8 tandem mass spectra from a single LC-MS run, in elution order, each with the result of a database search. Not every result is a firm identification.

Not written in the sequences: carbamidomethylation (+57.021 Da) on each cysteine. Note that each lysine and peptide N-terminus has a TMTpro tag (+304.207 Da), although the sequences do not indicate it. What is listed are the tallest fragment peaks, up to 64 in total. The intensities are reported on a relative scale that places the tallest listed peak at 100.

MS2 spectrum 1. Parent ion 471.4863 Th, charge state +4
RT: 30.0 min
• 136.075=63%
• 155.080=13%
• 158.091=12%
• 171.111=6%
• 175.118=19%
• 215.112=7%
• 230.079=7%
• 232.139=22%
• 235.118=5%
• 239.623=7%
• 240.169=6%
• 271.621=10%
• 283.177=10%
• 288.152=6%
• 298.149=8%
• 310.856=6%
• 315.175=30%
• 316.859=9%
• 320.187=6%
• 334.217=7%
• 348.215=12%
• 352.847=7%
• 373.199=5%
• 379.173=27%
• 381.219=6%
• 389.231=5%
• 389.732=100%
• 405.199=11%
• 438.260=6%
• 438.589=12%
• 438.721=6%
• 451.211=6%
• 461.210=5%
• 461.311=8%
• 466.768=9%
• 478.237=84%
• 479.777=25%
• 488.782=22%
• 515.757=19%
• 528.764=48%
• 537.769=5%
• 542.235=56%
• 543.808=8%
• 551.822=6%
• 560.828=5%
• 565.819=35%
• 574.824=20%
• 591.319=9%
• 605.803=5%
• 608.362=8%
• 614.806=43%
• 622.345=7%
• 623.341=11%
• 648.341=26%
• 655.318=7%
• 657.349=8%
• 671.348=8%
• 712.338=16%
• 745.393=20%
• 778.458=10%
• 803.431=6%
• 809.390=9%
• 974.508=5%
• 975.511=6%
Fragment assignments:
ion	m/z
b4-H3PO4(2+)	389.732
b5-H2O(2+)	478.237
imm(Y)	136.075
y4	542.235
b6-H2O(2+)	528.764
b8(2+)	614.806
b8-H3PO4(2+)	565.819
y3-CH4SO	315.175
y3	379.173
y6-CH4SO	648.341
y2	232.139
b6-H3PO4(2+)	488.782
y7-CH4SO	745.393
y1	175.118
y6	712.338
internal PG	155.080
b3(2+)	348.215
y1-NH3	158.091
y7(2+)	405.199
b4-H3PO4	778.458
y4(2+)	271.621
y5-CH4SO	591.319
y7	809.390
b1	461.311
b9(2+)	671.348
y4-CH4SO(2+)	239.623
y5	655.318
y2-NH3	215.112
internal GI	171.111
b5-H3PO4(2+)	438.260
b4(2+)	438.721
b8-H2O(2+)	605.803
y7-CH4SO(2+)	373.199
b6(2+)	537.769
internal PH	235.118
Call: RPHT[+79.9663]PTPGIYM[+15.9949]GR (99%)
Modified residues: phosphorylation on T4 and oxidation on M11 | Calculated monoisotopic mass: 1881.9245 Da | Mass error: -4.5 ppm | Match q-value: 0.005 | Observed mass: 1881.916 Da | Residues whose order the peaks leave open: P2-H3, P5-T6

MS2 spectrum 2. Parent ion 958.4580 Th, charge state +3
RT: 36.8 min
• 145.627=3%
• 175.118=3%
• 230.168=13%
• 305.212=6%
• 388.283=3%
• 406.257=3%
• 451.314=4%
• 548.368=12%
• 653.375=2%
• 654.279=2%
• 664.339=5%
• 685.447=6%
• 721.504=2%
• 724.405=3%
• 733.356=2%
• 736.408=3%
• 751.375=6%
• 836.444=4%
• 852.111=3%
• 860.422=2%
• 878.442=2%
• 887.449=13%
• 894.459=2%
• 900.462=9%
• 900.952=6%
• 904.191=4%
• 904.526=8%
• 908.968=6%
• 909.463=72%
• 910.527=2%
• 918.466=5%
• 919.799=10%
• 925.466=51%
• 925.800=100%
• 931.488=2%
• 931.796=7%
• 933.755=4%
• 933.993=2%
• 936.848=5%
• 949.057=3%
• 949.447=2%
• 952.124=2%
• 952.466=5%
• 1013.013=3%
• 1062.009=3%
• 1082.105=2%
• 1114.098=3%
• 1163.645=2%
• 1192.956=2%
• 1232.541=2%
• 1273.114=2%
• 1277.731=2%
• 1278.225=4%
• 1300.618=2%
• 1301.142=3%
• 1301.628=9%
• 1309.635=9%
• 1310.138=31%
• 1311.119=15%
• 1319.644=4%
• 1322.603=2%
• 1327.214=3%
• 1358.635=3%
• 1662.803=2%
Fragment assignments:
ion	m/z
prec-H3PO4(3+) M+1	925.800
prec-H3PO4(3+)	925.466
cleaved tag	305.212
b4	751.375
b3	664.339
prec-H2O(3+) M+1	952.466
y10(2+)	836.444
y8(2+)	736.408
y4	724.405
b1	406.257
b9-H3PO4	1232.541
prec-H2O(3+)	952.124
y3	653.375
b4-H2O	733.356
Call: TEESPAS[+79.9663]DEAGEKEAKSD selected as M+1 (75%); else TEES[+79.9663]PASDEAGEKEAKSD selected as M+1 (15%)
Same sequence; the site is what is uncertain.
Observed mass: 2872.352 Da (M+1 peak)

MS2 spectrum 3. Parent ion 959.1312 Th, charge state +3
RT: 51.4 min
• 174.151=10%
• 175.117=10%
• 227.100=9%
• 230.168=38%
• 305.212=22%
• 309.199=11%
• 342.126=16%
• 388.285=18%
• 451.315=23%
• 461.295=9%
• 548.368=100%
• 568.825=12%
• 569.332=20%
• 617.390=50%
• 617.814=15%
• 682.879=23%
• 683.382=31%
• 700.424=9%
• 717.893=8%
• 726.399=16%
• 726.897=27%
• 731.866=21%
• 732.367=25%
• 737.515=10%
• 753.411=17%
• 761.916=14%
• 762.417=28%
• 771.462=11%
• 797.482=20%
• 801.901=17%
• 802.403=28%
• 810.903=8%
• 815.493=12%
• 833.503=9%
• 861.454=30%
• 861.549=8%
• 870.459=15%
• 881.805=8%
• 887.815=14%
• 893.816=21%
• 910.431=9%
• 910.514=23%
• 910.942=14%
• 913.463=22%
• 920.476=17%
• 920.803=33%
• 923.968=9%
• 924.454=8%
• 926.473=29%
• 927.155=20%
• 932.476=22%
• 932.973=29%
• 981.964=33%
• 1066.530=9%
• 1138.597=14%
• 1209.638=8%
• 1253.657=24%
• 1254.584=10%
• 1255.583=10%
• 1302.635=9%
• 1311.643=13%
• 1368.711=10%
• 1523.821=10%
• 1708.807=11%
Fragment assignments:
ion	m/z
y2	548.368
y3-H3PO4	617.390
b7-H3PO4(2+) M+1	683.382
b12-H3PO4(2+) M+1	932.973
b9-H2O(2+) M+1	802.403
b9-H3PO4(2+) M+1	762.417
b8-H3PO4(2+) M+1	726.897
b7(2+) M+1	732.367
y1	451.315
b7-H3PO4(2+)	682.879
y5	913.463
b12-H3PO4(2+)	932.476
cleaved tag	305.212
b7(2+)	731.866
b5-H3PO4(2+) M+1	569.332
b9-H2O(2+)	801.901
b8-H3PO4(2+)	726.399
internal PED	342.126
b5(2+)	617.814
b9-H3PO4(2+)	761.916
y5-H3PO4	815.493
b5-H3PO4(2+)	568.825
y3-H3PO4(2+)	309.199
y8 M+1	1255.583
b1	737.515
y8	1254.584
b9(2+)	810.903
Call: KNS[+79.9663]TDLDSAPEDPTS[+79.9663]PK selected as M+1 (55%); else KNST[+79.9663]DLDSAPEDPTS[+79.9663]PK selected as M+1 (40%)
Same sequence; the site is what is uncertain.
Observed mass: 2874.372 Da (M+1 peak)

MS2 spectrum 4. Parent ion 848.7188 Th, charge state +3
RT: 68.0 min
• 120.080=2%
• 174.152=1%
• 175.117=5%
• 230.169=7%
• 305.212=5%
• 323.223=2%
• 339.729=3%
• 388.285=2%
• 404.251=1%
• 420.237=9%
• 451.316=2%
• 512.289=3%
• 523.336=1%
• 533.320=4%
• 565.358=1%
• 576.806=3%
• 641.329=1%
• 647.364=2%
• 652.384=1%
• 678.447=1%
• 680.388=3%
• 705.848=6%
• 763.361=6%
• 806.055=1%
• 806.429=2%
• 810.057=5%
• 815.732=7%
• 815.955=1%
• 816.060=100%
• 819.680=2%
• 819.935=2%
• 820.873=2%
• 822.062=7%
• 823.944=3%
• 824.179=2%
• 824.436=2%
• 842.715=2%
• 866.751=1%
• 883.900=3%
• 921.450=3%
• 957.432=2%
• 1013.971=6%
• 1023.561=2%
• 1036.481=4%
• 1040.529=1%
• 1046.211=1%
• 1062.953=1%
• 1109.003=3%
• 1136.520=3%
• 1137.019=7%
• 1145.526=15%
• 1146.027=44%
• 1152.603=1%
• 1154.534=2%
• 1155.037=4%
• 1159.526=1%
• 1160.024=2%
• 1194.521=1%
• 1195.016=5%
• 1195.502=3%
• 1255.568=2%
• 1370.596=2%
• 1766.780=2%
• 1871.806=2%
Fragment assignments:
ion	m/z
prec-H3PO4(3+)	816.060
b1	420.237
y10(2+)	763.361
y15-H3PO4(2+)	1013.971
y9(2+)	705.848
y1	175.117
cleaved tag	305.212
b7-H3PO4	1036.481
b2	533.320
y6(2+)	512.289
b3	680.388
y7(2+)	576.806
b6-H3PO4	921.450
y3(2+)	339.729
b15-H3PO4(2+)	1136.520
y13-H3PO4(2+)	883.900
y14-H3PO4(2+)	957.432
y11(2+)	820.873
y13-H3PO4	1766.780
b5-H3PO4	806.429
imm(F)	120.080
prec-H2O(3+)	842.715
y6	1023.561
y7	1152.603
y4(2+)	404.251
y15(2+)	1062.953
y3	678.447
y8(2+)	641.329
Call: DLFGS[+79.9663]DDEEESEEAKR (99%)
Modified residues: phosphorylation on S5 | Calculated monoisotopic mass: 2543.1562 Da | Mass error: -8.5 ppm | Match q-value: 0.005 | Observed mass: 2543.135 Da | Residues whose order the peaks leave open: G4-S5, S11-E12, A14-K15

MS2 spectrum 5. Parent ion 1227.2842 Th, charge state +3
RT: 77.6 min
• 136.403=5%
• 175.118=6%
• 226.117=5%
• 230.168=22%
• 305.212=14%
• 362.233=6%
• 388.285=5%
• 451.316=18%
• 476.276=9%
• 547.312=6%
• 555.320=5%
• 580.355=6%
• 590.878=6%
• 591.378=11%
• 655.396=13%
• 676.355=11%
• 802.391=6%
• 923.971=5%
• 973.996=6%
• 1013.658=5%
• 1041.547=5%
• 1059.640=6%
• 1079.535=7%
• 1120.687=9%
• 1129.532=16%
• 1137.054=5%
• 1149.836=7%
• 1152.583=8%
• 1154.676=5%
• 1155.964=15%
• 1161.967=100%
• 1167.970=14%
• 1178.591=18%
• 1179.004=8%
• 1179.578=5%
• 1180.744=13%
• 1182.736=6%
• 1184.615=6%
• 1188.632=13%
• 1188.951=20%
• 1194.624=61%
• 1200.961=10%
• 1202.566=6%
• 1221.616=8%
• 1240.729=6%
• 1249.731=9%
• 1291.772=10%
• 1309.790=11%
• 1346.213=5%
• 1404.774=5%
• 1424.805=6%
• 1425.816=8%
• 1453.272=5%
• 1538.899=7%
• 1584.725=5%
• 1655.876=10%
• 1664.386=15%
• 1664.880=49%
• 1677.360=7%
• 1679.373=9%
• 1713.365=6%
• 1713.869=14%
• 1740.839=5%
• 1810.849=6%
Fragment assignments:
ion	m/z
y1	451.316
cleaved tag	305.212
y6(2+)	655.396
y5	1180.744
y6	1309.790
y5(2+) M+1	591.378
b4	676.355
y6-H2O	1291.772
b2	476.276
y7 M+1	1425.816
y7	1424.805
y5(2+)	590.878
b1	362.233
b3	547.312
y14-NH3(2+)	1240.729
y2	580.355
b6-H3PO4	802.391
y18-H3PO4(2+)	1453.272
Call: GNAEGS[+79.9663]S[+79.9663]DEEGKLVIDEPAKEK selected as M+1 (90%)
Modified residues: phosphorylation on S6 and phosphorylation on S7 | Calculated monoisotopic mass: 3677.8585 Da | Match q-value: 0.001 | Observed mass: 3678.831 Da (M+1 peak) | Residues whose order the peaks leave open: G5-I15, P18-K20

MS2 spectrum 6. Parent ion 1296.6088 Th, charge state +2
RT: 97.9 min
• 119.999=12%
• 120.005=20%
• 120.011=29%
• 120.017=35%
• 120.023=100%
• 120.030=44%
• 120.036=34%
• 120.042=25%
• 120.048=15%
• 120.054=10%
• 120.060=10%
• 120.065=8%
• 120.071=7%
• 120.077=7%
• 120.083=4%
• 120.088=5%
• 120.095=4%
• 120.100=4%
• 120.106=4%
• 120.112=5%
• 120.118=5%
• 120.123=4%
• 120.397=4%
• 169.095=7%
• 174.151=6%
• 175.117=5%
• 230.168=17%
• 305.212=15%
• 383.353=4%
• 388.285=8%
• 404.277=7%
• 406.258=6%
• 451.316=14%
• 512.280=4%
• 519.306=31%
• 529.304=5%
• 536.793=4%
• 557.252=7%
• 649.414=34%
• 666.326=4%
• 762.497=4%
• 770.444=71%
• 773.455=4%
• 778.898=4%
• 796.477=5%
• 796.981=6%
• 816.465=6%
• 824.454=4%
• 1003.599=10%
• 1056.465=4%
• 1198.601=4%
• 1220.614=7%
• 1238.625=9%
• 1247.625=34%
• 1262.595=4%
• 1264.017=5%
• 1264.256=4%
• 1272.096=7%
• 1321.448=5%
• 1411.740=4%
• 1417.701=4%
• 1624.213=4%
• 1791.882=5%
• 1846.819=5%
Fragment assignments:
ion	m/z
y3	649.414
b2	519.306
cleaved tag	305.212
y1	451.316
y7	1003.599
b1	404.277
b5	816.465
y11-H3PO4	1417.701
y4	762.497
Call: VDPSLMEDS[+79.9663]DDGPSLPTK selected as M+1 (85%)
Modified residues: phosphorylation on S9 | Calculated monoisotopic mass: 2590.2371 Da | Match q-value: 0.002 | Observed mass: 2591.203 Da (M+1 peak) | Residues whose order the peaks leave open: P3-L5, M6-D11, G12-S14, P16-T17

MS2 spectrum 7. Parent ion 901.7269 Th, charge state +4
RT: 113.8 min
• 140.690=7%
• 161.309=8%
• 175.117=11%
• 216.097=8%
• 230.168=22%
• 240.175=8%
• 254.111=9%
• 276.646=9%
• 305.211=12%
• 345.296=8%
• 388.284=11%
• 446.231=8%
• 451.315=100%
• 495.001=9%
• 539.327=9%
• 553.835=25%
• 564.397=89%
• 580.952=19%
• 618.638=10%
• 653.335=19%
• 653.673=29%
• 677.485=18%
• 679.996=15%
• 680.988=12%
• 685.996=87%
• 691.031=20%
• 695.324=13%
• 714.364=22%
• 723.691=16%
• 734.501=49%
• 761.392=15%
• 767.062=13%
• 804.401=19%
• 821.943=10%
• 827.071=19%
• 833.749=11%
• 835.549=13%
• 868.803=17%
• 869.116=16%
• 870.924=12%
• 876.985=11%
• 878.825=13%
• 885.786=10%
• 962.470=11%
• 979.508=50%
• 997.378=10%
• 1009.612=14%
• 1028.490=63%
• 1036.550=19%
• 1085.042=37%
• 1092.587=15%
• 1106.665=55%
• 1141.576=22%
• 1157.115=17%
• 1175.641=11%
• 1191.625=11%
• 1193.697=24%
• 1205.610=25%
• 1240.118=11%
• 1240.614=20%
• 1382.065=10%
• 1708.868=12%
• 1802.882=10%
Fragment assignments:
ion	m/z
y1	451.315
y2	564.397
b13(3+)	685.996
b13(2+)	1028.490
y8	1106.665
b13-H3PO4(2+)	979.508
y4	734.501
b14(2+)	1085.042
b16(2+)	1205.610
y8(2+)	553.835
y9	1193.697
b15(2+)	1141.576
b17-NH3(2+)	1240.614
b10(3+)	580.952
y3	677.485
b14(3+)	723.691
b15-H3PO4(2+)	1092.587
b15(3+)	761.392
y7	1009.612
y5	835.549
b10(2+)	870.924
cleaved tag	305.211
prec-H3PO4(4+)	876.985
b4	1175.641
b17-H2O(2+)	1240.118
b12-NH3(2+)	962.470
b10-H3PO4(2+)	821.943
b11(3+)	618.638
b4-H3PO4(2+)	539.327
internal QS	216.097
Call: KRS[+79.9663]DSSGGYNLSDIIQSPSSTGLLK selected as M+1 (75%); else KRSDSS[+79.9663]GGYNLSDIIQSPSSTGLLK selected as M+1 (10%); else KRSDS[+79.9663]SGGYNLSDIIQSPSSTGLLK selected as M+1 (10%)
Same sequence; the site is what is uncertain.
Observed mass: 3602.878 Da (M+1 peak)

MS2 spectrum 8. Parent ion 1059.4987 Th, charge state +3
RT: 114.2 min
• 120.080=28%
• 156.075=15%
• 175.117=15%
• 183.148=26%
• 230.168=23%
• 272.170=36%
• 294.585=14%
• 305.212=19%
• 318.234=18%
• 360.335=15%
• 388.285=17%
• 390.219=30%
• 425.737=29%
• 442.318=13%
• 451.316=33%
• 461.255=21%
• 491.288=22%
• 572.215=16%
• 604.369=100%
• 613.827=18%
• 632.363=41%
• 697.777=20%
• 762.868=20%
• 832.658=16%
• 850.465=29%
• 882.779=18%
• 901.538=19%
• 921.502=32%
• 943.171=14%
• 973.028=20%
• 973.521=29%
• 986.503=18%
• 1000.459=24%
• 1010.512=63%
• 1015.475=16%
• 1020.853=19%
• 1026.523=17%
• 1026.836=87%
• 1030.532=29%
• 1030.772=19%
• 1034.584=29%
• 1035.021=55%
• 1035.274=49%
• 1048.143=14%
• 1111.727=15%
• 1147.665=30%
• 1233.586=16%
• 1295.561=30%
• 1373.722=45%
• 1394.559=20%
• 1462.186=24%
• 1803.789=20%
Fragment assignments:
ion	m/z
a4	604.369
prec-H3PO4(3+)	1026.836
b11-NH3	1373.722
b4	632.363
b7	921.502
b9	1147.665
b8	1034.584
b6	850.465
imm(F)	120.080
cleaved tag	305.212
y7	1233.586
y1	156.075
Call: GGNVFAALIQDQS[+79.9663]EEEEEEEKH (90%)
Modified residues: phosphorylation on S13 | Calculated monoisotopic mass: 3175.4844 Da | Mass error: -3.2 ppm | Observed mass: 3175.474 Da | Residues whose order the peaks leave open: G1-V4, F5-A6, Q10-E15, E16-K21

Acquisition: Species listed for the study: Homo sapiens and Bos taurus. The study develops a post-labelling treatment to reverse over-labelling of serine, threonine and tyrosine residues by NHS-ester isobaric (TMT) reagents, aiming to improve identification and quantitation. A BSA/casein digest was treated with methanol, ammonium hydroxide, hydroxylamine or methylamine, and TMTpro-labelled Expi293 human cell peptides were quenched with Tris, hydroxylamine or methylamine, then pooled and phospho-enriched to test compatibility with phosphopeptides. Sample details: strain: Expi293; material: cell line tryptic peptides; treatment: pooled quench conditions; extract: phosphopeptide enriched (Zr IMAC); pooled channels: Tris, hydroxylamine, methylamine quench. For digestion, trypsin was used. Mass spectrometer: Orbitrap Ascend. Fragmentation method: HCD.